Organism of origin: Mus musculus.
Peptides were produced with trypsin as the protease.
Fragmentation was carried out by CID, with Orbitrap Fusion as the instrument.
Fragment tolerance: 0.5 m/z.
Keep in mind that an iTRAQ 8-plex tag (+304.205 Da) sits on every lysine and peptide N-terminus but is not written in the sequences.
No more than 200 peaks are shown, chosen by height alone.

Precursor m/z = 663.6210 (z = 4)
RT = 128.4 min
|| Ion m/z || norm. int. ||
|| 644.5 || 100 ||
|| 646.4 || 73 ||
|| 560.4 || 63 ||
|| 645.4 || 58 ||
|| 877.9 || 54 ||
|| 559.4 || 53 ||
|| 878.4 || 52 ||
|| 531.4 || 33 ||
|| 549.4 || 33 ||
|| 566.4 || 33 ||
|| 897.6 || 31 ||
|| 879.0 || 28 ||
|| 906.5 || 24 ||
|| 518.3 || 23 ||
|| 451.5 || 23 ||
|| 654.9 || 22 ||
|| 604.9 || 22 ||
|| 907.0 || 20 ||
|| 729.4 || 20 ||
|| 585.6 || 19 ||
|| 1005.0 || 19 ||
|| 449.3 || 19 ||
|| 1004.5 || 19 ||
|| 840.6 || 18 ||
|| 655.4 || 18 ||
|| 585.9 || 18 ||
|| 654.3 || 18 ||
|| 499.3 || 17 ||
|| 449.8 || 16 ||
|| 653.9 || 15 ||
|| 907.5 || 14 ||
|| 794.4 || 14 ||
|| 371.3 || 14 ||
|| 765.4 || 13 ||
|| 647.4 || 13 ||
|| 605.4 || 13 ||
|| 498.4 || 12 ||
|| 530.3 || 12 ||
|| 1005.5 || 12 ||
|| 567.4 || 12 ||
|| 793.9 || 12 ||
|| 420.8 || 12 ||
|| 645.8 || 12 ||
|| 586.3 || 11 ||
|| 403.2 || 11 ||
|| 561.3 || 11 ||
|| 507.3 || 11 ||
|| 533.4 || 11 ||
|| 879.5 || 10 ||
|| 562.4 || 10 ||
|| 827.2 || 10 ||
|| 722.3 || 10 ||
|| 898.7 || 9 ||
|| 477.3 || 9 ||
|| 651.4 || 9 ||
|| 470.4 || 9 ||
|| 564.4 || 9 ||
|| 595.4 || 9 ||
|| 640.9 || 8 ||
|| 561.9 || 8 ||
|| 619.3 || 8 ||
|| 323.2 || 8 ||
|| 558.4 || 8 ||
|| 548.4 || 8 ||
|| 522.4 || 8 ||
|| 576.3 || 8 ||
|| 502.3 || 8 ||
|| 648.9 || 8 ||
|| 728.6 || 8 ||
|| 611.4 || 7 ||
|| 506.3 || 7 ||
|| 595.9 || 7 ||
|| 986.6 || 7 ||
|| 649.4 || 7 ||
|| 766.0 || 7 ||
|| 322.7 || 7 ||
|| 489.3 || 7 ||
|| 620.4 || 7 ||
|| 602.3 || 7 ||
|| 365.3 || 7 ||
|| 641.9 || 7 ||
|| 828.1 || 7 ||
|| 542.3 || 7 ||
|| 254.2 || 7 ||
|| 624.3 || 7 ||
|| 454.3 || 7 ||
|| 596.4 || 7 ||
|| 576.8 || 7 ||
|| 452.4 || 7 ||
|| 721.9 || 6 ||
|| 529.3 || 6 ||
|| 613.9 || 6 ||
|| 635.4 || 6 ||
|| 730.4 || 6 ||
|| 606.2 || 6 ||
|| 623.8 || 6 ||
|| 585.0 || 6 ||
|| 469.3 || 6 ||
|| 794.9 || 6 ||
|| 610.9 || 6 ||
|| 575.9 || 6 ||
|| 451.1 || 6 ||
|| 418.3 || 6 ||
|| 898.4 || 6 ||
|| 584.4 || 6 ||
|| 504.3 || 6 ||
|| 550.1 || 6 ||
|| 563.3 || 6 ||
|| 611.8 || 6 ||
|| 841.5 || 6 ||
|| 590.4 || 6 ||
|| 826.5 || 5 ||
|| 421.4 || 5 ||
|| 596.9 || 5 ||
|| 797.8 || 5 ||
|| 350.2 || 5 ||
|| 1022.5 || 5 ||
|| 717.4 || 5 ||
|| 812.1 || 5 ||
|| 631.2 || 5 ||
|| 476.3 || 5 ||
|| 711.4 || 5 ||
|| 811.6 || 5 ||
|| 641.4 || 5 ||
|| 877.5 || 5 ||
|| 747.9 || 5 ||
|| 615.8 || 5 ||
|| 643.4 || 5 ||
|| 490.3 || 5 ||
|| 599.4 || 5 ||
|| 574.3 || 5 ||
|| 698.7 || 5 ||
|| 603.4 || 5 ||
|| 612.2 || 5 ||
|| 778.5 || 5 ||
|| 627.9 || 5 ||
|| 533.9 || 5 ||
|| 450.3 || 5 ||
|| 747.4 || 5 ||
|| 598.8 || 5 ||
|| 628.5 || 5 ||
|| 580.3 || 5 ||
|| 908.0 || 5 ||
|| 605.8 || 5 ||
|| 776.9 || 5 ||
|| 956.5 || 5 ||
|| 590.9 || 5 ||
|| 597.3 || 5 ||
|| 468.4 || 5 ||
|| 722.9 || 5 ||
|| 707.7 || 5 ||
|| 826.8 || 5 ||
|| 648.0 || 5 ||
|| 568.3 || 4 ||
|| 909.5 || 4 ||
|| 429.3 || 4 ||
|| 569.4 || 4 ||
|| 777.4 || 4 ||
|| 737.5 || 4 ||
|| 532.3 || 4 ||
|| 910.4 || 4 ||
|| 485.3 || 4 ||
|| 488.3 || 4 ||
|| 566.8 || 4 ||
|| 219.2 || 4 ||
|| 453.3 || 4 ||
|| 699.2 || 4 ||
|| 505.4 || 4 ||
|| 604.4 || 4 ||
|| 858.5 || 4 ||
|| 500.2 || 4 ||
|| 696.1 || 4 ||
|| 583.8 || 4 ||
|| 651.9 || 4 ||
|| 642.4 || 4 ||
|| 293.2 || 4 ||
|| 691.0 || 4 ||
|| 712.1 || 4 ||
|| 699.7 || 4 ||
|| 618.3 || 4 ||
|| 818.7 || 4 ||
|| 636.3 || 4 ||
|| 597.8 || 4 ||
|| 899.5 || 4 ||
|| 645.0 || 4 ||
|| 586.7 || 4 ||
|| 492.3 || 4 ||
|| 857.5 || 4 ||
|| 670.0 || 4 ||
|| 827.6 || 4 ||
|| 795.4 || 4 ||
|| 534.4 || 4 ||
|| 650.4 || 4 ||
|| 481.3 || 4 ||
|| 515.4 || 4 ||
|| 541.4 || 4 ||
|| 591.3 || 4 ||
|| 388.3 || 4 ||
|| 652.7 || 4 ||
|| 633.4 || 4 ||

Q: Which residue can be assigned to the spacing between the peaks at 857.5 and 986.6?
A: A gap of 129.1 fits glutamate (E), residue mass 129.0.

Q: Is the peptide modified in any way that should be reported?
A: No modification to report.

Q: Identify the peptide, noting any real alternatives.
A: LILPVGPAGGNQMLEQYDK
Estimated probability: 0.99
Alternative assignments: n/a

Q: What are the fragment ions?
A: 644.5: b3, 877.9: y13 2+, 531.4: b2, 549.4: y2-NH3, 566.4: y2, 897.6: b6, 906.5: y14 2+, 451.5: y1, 729.4: y3, 1005.0: y16 2+, 840.6: b5, 765.4: y10 2+, 793.9: y11 2+, 561.9: b9 2+, 986.6: y5, 452.4: y1 iso1, 730.4: y3 iso1, 418.3: b1, 841.5: b5 iso1, 532.3: b2 iso1, 857.5: y4

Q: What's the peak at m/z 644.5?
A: The peak at m/z 644.5 is the ion b3, which here means the first 3 residues (LIL), charge 1+.

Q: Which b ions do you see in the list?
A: b1, b2, b3, b5, b6 and b9.

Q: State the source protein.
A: Protein-L-isoaspartate(D-aspartate) O-methyltransferase (Pcmt1, P23506), residues 179 to 197.

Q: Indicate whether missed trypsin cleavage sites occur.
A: Count: 0.